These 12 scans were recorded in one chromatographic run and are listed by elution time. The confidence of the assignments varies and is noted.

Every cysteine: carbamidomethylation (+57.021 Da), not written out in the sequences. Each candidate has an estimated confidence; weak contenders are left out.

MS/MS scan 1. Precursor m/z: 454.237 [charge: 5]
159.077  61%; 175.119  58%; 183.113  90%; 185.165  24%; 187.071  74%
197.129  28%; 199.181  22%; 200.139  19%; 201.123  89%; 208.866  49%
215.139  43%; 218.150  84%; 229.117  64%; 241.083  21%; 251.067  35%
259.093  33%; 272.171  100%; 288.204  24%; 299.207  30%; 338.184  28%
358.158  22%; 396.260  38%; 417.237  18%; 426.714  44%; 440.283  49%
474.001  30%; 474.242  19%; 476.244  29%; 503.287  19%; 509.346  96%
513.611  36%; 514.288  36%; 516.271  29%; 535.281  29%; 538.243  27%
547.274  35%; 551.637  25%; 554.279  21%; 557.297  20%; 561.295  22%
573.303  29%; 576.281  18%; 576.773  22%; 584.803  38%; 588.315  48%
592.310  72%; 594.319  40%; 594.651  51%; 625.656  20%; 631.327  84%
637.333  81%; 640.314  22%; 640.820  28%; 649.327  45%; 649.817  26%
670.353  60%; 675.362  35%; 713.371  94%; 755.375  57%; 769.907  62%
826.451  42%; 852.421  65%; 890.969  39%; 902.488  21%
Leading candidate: AGEVEELIKEHEQVKAEEAK isolated at M+1
Reliability: very high, 99%
Measured neutral mass: 2266.149 Da (M+1 peak)
Peak annotations: 713.371 y12^2 | 201.123 y2-NH3 | 218.150 y2 | 637.333 y16^3 | 769.907 y13^2 | 670.353 y17^3 | 594.651 y15^3 iso1 | 649.327 y11^2 | 826.451 y14^2 | 594.319 y15^3 | 890.969 y15^2 | 584.803 y10^2 | 513.611 y13^3 | 547.274 y5 | 675.362 y6 | 299.207 internal VKA | 516.271 y9^2 | 476.244 y4 | 640.820 y11-NH3^2 | 338.184 y6^2 | 640.314 y11-H2O^2 | 358.158 internal EVE | 902.488 y8 | 200.139 y2-H2O | 576.281 y10-NH3^2

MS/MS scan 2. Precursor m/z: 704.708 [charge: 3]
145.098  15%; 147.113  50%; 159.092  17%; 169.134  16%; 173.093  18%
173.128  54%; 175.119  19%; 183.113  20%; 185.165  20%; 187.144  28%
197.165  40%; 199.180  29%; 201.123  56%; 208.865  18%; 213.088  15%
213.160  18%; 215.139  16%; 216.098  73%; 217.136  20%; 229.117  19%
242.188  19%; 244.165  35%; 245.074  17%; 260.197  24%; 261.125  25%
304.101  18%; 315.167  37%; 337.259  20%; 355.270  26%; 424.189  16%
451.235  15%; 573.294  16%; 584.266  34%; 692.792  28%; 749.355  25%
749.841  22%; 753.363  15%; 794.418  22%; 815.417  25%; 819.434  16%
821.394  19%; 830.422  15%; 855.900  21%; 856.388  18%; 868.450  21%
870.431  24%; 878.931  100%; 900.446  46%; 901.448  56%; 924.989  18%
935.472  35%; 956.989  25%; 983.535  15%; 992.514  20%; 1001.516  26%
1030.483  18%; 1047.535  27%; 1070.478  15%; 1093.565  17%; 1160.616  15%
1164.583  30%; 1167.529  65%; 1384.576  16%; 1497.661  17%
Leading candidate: KLLPYYPYRDDGEQILK isolated at M+1
Reliability: low, 40%
Measured neutral mass: 2111.102 Da (M+1 peak)
Peak annotations: 878.931 y14^2 | 147.113 y1 | 935.472 y15^2 | 187.144 y3^2 | 355.270 b3 | 260.197 y2 | 337.259 b3-H2O | 821.394 y13-H2O^2 | 242.188 b2 | 424.189 internal PYY | 169.134 b3-H2O^2

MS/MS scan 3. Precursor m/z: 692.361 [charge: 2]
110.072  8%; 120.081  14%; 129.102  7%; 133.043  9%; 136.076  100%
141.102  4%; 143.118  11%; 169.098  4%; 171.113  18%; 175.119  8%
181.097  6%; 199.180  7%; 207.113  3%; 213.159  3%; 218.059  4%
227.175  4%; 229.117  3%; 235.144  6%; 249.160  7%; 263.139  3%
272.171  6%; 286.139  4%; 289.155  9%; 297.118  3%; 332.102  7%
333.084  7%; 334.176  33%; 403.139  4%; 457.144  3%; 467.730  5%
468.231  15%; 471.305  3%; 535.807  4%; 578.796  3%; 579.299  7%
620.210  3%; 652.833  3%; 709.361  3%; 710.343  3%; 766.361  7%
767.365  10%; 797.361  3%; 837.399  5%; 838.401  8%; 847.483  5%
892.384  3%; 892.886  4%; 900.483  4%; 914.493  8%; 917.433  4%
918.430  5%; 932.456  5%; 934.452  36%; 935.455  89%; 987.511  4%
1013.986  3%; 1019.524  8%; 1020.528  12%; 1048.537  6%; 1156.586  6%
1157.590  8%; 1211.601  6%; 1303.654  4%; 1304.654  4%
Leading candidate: AVYLPAGGQWYR isolated at M+3
Reliability: very high, 99%
Measured neutral mass: 1382.707 Da (M+3 peak)
Peak annotations: 136.076 imm(Y) | 935.455 y8 iso1 | 934.452 y8 | 334.176 b3 | 171.113 b2 | 468.231 y8^2 iso1 | 143.118 a2 | 767.365 y6 iso1 | 838.401 y7 iso1 | 175.119 y1 | 766.361 y6 | 467.730 y8^2 | 837.399 y7 | 918.430 y8-NH3 iso1 | 917.433 y8-NH3

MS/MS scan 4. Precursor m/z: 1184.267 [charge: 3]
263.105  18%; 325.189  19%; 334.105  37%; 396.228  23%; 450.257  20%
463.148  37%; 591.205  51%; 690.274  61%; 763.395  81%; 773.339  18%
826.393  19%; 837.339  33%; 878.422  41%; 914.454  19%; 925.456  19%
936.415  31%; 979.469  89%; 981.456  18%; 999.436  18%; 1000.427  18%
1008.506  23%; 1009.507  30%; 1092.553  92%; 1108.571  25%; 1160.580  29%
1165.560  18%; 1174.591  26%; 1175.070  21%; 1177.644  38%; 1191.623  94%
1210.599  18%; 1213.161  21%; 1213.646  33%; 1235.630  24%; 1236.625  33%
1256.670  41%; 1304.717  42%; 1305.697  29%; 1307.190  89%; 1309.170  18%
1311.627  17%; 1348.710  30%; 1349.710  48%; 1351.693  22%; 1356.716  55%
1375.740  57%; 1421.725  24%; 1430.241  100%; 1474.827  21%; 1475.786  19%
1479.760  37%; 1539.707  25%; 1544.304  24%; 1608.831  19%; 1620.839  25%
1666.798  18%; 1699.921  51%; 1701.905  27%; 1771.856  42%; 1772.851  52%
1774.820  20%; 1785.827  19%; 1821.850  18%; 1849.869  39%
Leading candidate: M(+15.99)ADEQVFVTSAGMRPNVPQVAIVITDGQQTTTK isolated at M+2
Reliability: very high, 99%
Measured neutral mass: 3549.779 Da (M+2 peak)
Peak annotations: 1430.241 y27^2 | 1191.623 y11 | 1092.553 y10 | 979.469 y9 | 1307.190 y25^2 | 763.395 y7 | 690.274 b6 | 1375.740 y13 | 1356.716 y26^2 | 1699.921 y16 | 591.205 b5 | 1304.717 y12 | 878.422 y8 | 1256.670 y24^2 | 1849.869 b17 | 1177.644 y22^2 | 463.148 b4 | 1479.760 y28^2 | 334.105 b3 | 837.339 b7 | 936.415 b8 | 1174.591 y11-NH3 | 1539.707 b14 | 1421.725 y27-NH3^2 | 396.228 internal PQVA | 1474.827 y14 | 1213.161 y23^2 | 450.257 y4 | 325.189 internal VPQ

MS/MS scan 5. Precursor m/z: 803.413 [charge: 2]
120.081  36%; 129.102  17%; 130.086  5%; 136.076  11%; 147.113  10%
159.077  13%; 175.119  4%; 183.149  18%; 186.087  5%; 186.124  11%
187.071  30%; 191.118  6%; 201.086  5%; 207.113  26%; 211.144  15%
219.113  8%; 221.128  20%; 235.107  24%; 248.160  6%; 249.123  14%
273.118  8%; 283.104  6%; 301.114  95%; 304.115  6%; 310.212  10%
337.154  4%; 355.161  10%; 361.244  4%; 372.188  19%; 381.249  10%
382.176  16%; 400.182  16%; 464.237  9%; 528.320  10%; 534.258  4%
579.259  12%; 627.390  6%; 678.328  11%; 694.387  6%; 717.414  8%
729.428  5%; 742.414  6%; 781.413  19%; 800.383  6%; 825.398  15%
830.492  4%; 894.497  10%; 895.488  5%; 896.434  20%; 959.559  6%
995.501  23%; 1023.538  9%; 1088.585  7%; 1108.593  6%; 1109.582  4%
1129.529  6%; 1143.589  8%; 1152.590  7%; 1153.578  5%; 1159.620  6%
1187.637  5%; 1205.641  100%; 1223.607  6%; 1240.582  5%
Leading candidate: DANVPIVAFVDTSEK isolated at M+1
Reliability: very high, 99%
Measured neutral mass: 1604.811 Da (M+1 peak)
Peak annotations: 1205.641 y11 | 301.114 b3 | 120.081 imm(F) | 187.071 b2 | 995.501 y9 | 896.434 y8 | 372.188 a4 | 183.149 internal PI-CO | 129.102 y1-H2O | 382.176 b4-H2O | 400.182 b4 | 211.144 internal PI | 825.398 y7 | 159.077 a2 | 579.259 y5 | 678.328 y6 | 310.212 internal VPI | 381.249 internal PIVA | 147.113 y1 | 528.320 internal PIVAF | 464.237 y4 | 273.118 a3 | 219.113 internal AF | 1108.593 y10 | 283.104 b3-H2O | 304.115 internal DTS | 191.118 internal AF-CO | 627.390 internal PIVAFV | 130.086 y1-NH3 | 1187.637 y11-H2O | 186.087 internal AN

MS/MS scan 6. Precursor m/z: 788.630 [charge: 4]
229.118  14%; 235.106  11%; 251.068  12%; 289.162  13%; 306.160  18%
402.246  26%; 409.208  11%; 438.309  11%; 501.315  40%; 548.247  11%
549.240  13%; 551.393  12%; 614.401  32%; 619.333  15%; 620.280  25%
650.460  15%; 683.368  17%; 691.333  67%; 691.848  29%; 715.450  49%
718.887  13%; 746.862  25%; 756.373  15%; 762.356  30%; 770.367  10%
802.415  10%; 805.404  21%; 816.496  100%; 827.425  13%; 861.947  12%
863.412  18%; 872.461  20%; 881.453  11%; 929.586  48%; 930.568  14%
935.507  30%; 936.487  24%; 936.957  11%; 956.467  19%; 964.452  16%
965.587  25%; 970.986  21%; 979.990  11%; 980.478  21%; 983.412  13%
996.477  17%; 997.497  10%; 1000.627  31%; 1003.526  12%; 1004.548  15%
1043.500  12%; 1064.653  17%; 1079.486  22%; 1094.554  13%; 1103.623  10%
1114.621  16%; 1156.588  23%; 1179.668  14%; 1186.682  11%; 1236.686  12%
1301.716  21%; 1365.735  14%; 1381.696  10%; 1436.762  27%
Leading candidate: RELGEELESLKSELEESIDTTAAAQDMR isolated at M+1
Reliability: high, 90%
Measured neutral mass: 3150.491 Da (M+1 peak)
Peak annotations: 762.356 y7 | 620.280 y5 | 1156.588 b10 | 1079.486 y10 | 970.986 b17-H2O^2 | 956.467 b8 | 863.412 y8 | 306.160 y2 | 964.452 y9 | 549.240 y4 | 827.425 b7 | 1043.500 b9 | 979.990 b17^2

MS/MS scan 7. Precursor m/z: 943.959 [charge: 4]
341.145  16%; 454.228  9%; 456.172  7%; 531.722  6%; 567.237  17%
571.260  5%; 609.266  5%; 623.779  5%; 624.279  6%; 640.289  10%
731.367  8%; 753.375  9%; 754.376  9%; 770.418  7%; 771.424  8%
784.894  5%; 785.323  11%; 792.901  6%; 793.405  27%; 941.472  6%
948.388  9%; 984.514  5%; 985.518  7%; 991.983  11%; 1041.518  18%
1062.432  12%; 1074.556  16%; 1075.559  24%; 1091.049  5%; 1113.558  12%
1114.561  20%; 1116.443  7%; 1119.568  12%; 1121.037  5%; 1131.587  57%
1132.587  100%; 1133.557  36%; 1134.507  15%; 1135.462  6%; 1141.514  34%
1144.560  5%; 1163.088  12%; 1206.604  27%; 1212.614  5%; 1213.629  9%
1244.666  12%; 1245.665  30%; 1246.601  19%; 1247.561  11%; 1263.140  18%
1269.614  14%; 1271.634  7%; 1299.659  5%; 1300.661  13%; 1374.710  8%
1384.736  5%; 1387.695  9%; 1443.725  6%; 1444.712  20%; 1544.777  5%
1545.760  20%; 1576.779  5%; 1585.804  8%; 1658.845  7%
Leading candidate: TPGIEDGDYNAIISSGVVTAAYGHIKPPAFYEMMR isolated at M+2
Reliability: high, 85%
From protein: Methyltransferase domain-containing protein (pdam_00023439, A0A3M6TGT5); Measured neutral mass: 3771.807 Da (M+2 peak)
Peak annotations: 1141.514 y9 | 1206.604 y22^2 | 1263.140 y23^2 | 1041.518 y18^2 | 1269.614 y10 | 1163.088 y21^2 | 1119.568 y20^2 | 1062.432 b10 | 991.983 y17^2 | 785.323 b8 | 948.388 b9 | 1116.443 b11-NH3 | 941.472 y16^2 | 1091.049 y19^2 | 1576.779 y13 | 571.260 y9^2

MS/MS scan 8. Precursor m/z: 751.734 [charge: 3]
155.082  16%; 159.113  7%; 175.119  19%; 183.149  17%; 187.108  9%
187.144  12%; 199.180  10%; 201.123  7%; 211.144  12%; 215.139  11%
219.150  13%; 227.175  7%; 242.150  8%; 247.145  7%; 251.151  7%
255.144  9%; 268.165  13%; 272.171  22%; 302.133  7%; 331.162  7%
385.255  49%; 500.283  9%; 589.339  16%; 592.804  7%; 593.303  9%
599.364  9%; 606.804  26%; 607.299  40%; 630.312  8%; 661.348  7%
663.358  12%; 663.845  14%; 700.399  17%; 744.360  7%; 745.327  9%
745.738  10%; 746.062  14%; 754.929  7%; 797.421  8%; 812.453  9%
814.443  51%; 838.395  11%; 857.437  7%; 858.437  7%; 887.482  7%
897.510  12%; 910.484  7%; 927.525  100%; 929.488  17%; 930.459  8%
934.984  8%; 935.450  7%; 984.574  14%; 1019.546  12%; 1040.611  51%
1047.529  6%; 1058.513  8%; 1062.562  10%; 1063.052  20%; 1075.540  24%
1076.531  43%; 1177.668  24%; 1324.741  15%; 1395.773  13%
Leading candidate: KSDEAVN(+0.98)LAFHILNTVDIPR
Reliability: high, 95%
Measured neutral mass: 2252.180 Da
Peak annotations: 927.525 y8 | 814.443 y7 | 1040.611 y9 | 385.255 y3 | 1076.531 b10 | 607.299 b11^2 | 1177.668 y10 | 272.171 y2 | 1063.052 y19^2 | 175.119 y1 | 700.399 y6 | 183.149 internal IP-CO | 589.339 y10^2 | 1324.741 y11 | 663.845 b12^2 | 746.062 p-NH3^3 | 1395.773 y12 | 211.144 internal IP | 897.510 y16^2 | 1019.546 y18^2 | 199.180 internal IL-CO | 745.738 p-H2O^3 | 745.327 b7 | 500.283 y4 | 812.453 y14^2 | 255.144 y2-NH3 | 934.984 b17^2 | 630.312 b6 | 1058.513 b10-H2O | 797.421 y7-NH3 | 858.437 b8 | 331.162 b3 | 754.929 y13^2 | 227.175 internal IL | 910.484 y8-NH3 | 201.123 internal TV | 251.151 internal HI

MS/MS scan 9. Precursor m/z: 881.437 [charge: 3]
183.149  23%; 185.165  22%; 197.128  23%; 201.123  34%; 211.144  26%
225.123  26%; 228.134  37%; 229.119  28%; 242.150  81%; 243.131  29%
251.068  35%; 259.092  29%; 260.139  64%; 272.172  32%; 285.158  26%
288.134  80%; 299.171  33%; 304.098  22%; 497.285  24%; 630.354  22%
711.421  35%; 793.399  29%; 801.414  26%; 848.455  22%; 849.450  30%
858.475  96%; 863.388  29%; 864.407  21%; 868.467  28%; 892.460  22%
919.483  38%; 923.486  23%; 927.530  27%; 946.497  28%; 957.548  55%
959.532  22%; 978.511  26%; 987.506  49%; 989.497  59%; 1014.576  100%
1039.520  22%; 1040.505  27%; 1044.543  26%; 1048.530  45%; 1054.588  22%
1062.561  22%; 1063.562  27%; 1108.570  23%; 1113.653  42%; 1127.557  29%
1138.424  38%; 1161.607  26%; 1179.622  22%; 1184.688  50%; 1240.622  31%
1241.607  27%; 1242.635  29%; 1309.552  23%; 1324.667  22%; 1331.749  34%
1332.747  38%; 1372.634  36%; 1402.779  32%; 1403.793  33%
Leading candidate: IQLDDDCYDVAFAVGVFTLNHVK isolated at M+3
Reliability: very high, 99%
Measured neutral mass: 2641.289 Da (M+3 peak)
Peak annotations: 1014.576 y9 | 858.475 y7 | 242.150 b2 | 957.548 y8 | 1184.688 y11 | 1113.653 y10 | 1332.747 y12 iso1 | 1138.424 b9 | 228.134 internal AVG | 711.421 y6 | 1331.749 y12 | 1403.793 y13 iso1 | 1402.779 y13 | 225.123 b2-NH3 | 497.285 y4

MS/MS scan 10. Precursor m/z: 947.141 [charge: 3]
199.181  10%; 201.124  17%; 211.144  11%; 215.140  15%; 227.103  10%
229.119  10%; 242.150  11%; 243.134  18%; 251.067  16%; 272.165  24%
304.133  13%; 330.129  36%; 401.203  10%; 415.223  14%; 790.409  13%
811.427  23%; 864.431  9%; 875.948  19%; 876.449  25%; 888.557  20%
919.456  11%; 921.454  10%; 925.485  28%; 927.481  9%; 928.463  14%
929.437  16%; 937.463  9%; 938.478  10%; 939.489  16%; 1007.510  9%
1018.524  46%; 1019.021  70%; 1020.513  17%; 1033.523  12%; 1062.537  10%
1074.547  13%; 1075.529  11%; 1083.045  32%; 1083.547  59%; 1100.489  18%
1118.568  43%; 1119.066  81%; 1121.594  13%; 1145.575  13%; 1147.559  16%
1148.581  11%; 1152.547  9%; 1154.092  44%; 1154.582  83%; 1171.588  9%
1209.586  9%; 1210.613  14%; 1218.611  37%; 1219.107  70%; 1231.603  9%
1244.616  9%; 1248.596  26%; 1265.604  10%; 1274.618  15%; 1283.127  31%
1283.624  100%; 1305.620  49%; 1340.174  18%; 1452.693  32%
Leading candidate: SAIEEAAEWVEYAQAQGDLSFLRPR isolated at M+3
Reliability: high, 90%
Measured neutral mass: 2838.401 Da (M+3 peak)
Peak annotations: 1283.624 b23^2 iso1 | 1119.066 y19^2 iso1 | 1019.021 y17^2 iso1 | 1219.107 y21^2 iso1 | 1083.547 y18^2 iso1 | 1018.524 y17^2 | 1154.092 y20^2 | 1118.568 y19^2 | 1218.611 y21^2 | 330.129 internal EEA | 1083.045 y18^2 | 1283.127 b23^2 | 925.485 y16^2 | 876.449 y15^2 iso1 | 272.165 b3 | 811.427 y14^2 | 888.557 y7 | 875.948 y15^2 | 1274.618 b23-NH3^2 | 1074.547 y18-NH3^2 | 1145.575 y20-NH3^2 | 401.203 b4 | 1209.586 y21-H2O^2

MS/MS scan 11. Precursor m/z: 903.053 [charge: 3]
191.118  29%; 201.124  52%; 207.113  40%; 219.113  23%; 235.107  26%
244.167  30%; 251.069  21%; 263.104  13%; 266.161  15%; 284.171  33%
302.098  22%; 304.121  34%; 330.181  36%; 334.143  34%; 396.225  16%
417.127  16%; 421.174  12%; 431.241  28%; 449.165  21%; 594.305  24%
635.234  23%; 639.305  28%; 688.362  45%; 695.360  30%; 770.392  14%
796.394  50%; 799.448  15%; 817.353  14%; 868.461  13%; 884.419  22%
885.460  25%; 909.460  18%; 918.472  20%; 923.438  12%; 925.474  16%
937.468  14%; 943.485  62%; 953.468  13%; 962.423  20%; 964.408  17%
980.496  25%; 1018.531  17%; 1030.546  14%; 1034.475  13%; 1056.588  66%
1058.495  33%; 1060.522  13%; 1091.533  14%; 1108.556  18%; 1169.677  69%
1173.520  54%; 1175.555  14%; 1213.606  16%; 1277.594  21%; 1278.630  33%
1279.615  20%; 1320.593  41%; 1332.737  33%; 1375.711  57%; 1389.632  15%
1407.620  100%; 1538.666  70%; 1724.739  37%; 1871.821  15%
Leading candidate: LSFADDGEFWMSFDDFTTYFHK isolated at M+1
Reliability: very high, 99%
Measured neutral mass: 2706.137 Da (M+1 peak)
Peak annotations: 1407.620 y11 | 1538.666 y12 | 1173.520 y9 | 201.124 b2 | 796.394 y6 | 1320.593 y10 | 1724.739 y13 | 330.181 b3-H2O | 334.143 internal FAD | 1058.495 y8 | 284.171 y2 | 695.360 y5 | 431.241 y3 | 594.305 y4 | 302.098 internal ADD | 449.165 internal FADD | 964.408 b9-H2O | 417.127 internal DDGE | 266.161 y2-H2O | 1389.632 y11-H2O | 1871.821 y14 | 421.174 internal SFAD

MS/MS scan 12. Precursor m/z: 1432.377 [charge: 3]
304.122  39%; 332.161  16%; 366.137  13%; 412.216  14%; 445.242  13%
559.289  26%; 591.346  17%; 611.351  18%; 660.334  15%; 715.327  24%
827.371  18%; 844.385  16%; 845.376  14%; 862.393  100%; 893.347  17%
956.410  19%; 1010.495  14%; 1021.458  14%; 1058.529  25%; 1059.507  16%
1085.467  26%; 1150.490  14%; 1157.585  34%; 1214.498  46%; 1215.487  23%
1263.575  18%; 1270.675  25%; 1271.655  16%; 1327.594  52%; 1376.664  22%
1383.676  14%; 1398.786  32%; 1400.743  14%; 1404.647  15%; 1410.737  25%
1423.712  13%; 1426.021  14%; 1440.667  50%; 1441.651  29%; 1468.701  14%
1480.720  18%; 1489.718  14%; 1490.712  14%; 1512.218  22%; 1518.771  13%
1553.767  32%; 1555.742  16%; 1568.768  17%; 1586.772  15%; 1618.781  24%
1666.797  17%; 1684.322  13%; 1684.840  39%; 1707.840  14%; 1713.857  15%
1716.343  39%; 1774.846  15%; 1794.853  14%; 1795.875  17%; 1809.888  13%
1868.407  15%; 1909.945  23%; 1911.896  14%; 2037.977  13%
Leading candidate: FPSLNTSDPVVISGLADNVEEAKDQLLLLEEEYM(+15.99)QDVR isolated at M+2
Reliability: very high, 98%
From protein: K Homology domain-containing protein (PMEA_00017153, A0AAU9VSH4); Measured neutral mass: 4294.109 Da (M+2 peak)
Peak annotations: 862.393 b8 | 1327.594 y10 | 1440.667 y11 | 1214.498 y9 | 1716.343 y30^2 | 1157.585 b11 | 1553.767 y12 | 1085.467 y8 | 559.289 b5 | 1270.675 b12 | 1058.529 b10 | 1909.945 y15 | 1512.218 y26^2 | 1376.664 y11-CH4SO | 956.410 y7 | 827.371 y6 | 1568.768 y27^2 | 844.385 b8-H2O | 332.161 b3 | 660.334 b6 | 1713.857 b17 | 845.376 b8-NH3 | 1468.701 y25^2 | 1426.021 p-NH3^3 | 1021.458 y8-CH4SO | 412.216 internal PSLN | 1010.495 y16-H2O^2 | 1383.676 y23^2 | 1707.840 y30-NH3^2 | 2037.977 y16 | 1809.888 b18-H2O | 445.242 b4

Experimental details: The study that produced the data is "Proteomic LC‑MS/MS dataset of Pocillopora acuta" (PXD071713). The material is from Pocillopora acuta. The study asks which coral proteins change at the onset of metamorphosis, from swimming planula to the metamorphosis-committed settler (stage 4). Pools of larvae from distinct brooding Pocillopora acuta parent colonies were sampled at both stages to consider maternal carry-over effects. Conditions of this sample: material: whole larvae (pool of 10); time: stage 4 settler. The enzyme used for digestion was trypsin. Fragmentation: HCD; instrument: Q Exactive HF.